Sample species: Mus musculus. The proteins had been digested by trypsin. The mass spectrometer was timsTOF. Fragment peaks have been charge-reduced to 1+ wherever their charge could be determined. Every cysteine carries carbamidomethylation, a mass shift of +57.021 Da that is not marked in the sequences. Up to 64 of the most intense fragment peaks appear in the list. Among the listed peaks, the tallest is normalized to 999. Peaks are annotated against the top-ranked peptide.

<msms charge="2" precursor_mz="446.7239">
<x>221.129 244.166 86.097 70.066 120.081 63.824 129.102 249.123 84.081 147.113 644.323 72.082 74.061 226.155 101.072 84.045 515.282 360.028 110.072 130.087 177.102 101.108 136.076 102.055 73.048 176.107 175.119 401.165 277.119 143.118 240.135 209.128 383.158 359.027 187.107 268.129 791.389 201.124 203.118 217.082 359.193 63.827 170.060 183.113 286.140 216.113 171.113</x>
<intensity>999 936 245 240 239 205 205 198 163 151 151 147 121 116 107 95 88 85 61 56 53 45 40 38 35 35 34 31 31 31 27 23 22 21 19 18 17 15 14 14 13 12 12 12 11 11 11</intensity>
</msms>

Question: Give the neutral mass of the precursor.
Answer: It comes to 891.433 Da, via (m/z − 1.00728) × 2.

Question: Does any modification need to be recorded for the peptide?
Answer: No, none.

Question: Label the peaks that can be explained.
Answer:
| m/z | ion |
|---|---|
| 147.113 | y1 +K |
| 244.166 | y2 +P |
| 359.193 | y3 +D |
| 515.282 | y5 +GV |
| 644.323 | y6 +E |
| 791.389 | y7 +F |
| 249.123 | b2 +TF |
| 129.102 | y1-H2O |
| 130.087 | y1-NH3 |
| 226.155 | y2-H2O |
| 74.061 | a1 |
| 221.129 | a2 |
| 268.129 | int(EGV-H2O) |
| 277.119 | int(FE) |
| 286.140 | int(EGV) |
| 401.165 | int(EGVD) |
| 70.066 | immonium P |
| 72.082 | immonium V |
| 84.045 | immonium E-H2O |
| 84.081 | immonium K-NH3 |
| 101.108 | immonium K |
| 102.055 | immonium E |
| 120.081 | immonium F |

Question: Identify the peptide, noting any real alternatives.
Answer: TFEGVDPK
Chance of being right: 99%

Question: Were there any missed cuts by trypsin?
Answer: No.

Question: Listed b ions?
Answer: b2.

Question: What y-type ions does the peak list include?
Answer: y1, y2, y3, y5, y6 and y7.